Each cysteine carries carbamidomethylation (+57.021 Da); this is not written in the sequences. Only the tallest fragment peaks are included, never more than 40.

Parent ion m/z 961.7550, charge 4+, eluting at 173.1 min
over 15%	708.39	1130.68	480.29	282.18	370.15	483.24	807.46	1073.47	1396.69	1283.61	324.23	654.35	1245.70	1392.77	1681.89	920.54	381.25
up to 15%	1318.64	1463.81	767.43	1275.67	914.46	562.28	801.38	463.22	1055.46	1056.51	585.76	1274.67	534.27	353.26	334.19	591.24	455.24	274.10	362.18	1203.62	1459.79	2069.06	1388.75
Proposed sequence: MTHIPYN[Deamidated]GSAPILPALVSGEISMAFDPLLVPMPHVK (prob. 0.80)
Neutral mass: 3842.991 Da
Ions assigned:
| m/z | ion |
|---|---|
| 708.39 | y6+ |
| 1130.68 | y10+ |
| 480.29 | y4+ |
| 282.18 | int(API) |
| 370.15 | b3+ |
| 483.24 | b4+ |
| 807.46 | y7+ |
| 1073.47 | b10+ |
| 1396.69 | b13+ |
| 1283.61 | b12+ |
| 324.23 | int(PIL) |
| 1245.70 | y11+ |
| 1392.77 | y12+ |
| 1681.89 | y15+ |
| 920.54 | y8+ |
| 381.25 | int(PALV) |
| 1463.81 | y13+ |
| 562.28 | b5-H2O+ |
| 1055.46 | b10-H2O+ |
| 585.76 | b11++ |
| 334.19 | int(PHV) |
| 591.24 | int(PYN[Deamidated]GSA) |
| 455.24 | a4+ |
| 274.10 | int(SGE) |

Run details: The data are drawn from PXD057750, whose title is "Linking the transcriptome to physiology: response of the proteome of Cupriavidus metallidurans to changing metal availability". Organism of origin: Cupriavidus metallidurans CH34. Sample conditions: medium: Tris-buffered mineral salt medium with sodium gluconate. Proteins were digested with trypsin. Acquisition details: instrument Orbitrap Exploris 480, fragmentation HCD.